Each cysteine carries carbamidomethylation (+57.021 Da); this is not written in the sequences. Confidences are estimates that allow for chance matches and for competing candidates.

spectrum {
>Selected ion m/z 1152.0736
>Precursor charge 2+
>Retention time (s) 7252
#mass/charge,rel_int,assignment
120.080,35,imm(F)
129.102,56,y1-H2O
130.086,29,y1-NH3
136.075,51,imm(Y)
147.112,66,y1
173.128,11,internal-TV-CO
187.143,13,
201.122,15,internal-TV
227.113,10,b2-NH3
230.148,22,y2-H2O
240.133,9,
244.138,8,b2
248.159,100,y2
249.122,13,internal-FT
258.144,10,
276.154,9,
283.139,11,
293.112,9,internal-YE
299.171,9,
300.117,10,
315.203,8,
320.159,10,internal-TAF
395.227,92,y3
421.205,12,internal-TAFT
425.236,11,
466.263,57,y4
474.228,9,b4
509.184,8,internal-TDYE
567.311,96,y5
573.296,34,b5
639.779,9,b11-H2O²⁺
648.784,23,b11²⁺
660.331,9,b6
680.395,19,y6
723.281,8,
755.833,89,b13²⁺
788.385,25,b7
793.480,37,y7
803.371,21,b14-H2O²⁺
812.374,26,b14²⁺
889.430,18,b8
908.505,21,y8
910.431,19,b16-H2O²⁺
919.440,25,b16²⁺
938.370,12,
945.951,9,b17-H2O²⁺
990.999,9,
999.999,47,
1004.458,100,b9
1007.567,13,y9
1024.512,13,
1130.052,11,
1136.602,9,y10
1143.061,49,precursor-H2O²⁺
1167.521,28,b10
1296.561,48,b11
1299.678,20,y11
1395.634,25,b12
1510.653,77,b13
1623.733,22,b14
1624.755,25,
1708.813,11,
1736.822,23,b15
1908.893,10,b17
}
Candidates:
#1 SRETVSQTDYEVDLITAFTK, probability 0.99
Formula: C100H159N25O37; Intensity explained: 87%; Bond coverage: 17 of 19; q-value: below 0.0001; Observed mass: 2302.133 Da; Order not shown by the fragments: S1-R2, E3-T4

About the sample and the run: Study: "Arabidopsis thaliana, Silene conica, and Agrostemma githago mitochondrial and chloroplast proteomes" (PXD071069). Recorded for this sample: organism: Arabidopsis thaliana; strain: Col-0; material: purified chloroplasts from rosette leaves; time: about 9 weeks after sowing; medium: potting mix, short day (10 h light); extract: PreOmics iST lysis, S-trap tryptic digest. Protein digestion was performed with trypsin. Tandem mass spectra were obtained on Q Exactive HF by means of HCD fragmentation.